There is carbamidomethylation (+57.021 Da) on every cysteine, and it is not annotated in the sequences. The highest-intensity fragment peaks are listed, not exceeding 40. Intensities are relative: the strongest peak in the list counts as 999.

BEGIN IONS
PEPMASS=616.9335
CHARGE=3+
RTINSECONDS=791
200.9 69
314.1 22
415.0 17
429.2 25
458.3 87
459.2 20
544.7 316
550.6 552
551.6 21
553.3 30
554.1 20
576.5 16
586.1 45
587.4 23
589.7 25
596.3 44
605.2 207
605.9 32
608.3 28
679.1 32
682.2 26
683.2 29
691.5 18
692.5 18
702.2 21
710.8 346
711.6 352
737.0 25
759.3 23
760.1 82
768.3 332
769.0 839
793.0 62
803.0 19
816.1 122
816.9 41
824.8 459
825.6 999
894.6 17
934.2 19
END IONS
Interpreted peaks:
| m/z | ion |
|---|---|
| 710.8 | y13^2 |
| 768.3 | y14^2 |
| 824.8 | y15^2 |
| 550.6 | y15^3 |
| 200.9 | b2 |
| 314.1 | b3 |
| 429.2 | b4 |
| 759.3 | y14-H2O^2 |
| 760.1 | y14-NH3^2 |
| 816.1 | y15-H2O^2 |
| 458.3 | y8^2 or a5 |
Sequence: AEIDGEM(ox)GDSHM(ox)GLQAR, probability 99%
Calculated mass: 1847.7778 Da | Bond coverage: 3 of 16 | Source protein: Protein RecA (recA, A0A1F2PDI5) | Residues: 163-179 | Neutral mass: 1847.779 Da | Residues whose order the peaks leave open: A1-E2, G5-R17

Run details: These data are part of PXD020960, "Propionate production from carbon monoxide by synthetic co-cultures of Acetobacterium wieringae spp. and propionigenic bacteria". The study's record names Acetobacterium wieringae and Anaerotignum neopropionicum DSM 3847. The sample: strain: Acetobacterium wieringae strain JM + Anaerotignum neopropionicum DSM 3847; material: cell pellet; treatment: carbon monoxide with 20 mM acetate; medium: basal medium with 1 mM formate, 0.1 g/L yeast extract, 20 mM acetate, CO/N2/CO2 (50:30:20) headspace; time: day 4; extract: SDS lysate, in-gel trypsin digest; fraction: gel slice 2. Digestion enzyme: trypsin. Instrument: LTQ Orbitrap (fragmentation by CID). Fragment m/z values are accurate only to about 0.5.